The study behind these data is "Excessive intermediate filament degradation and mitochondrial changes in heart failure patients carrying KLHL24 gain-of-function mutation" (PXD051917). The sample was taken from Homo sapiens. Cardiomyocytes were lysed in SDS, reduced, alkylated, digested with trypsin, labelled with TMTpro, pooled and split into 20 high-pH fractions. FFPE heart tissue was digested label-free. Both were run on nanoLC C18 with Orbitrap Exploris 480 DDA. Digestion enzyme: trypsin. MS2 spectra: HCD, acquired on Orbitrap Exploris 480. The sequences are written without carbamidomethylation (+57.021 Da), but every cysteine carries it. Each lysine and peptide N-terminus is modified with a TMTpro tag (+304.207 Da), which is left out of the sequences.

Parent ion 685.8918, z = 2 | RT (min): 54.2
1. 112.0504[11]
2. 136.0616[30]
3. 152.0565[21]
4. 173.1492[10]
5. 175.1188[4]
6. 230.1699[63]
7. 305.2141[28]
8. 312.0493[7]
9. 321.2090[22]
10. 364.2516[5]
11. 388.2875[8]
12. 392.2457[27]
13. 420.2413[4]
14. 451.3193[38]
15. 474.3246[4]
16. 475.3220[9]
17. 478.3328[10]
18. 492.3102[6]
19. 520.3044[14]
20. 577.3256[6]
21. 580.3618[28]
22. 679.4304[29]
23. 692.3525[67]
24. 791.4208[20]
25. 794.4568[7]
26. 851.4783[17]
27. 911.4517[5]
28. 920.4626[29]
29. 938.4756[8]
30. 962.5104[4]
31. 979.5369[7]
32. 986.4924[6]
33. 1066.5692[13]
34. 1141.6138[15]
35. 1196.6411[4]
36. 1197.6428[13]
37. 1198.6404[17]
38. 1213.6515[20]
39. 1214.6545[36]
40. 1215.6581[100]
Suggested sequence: SQGDVEK
P(correct): 99%
Also possible: none
Molecular formula: C46[13C]14H101N11[15N]4O20
Mass error: -0.6 ppm
Cleavages seen: 6 of 6
Species: Homo sapiens
Residues whose order the peaks leave open: none
Peaks accounted for: 451.3193: y1, 580.3618: y2, 679.4304: y3, 794.4568: y4, 851.4783: y5, 979.5369: y6, 392.2457: b1, 520.3044: b2, 577.3256: b3, 692.3525: b4, 791.4208: b5, 920.4626: b6, 962.5104: y6-NH3, 364.2516: a1, 492.3102: a2, 305.2141: cleaved tag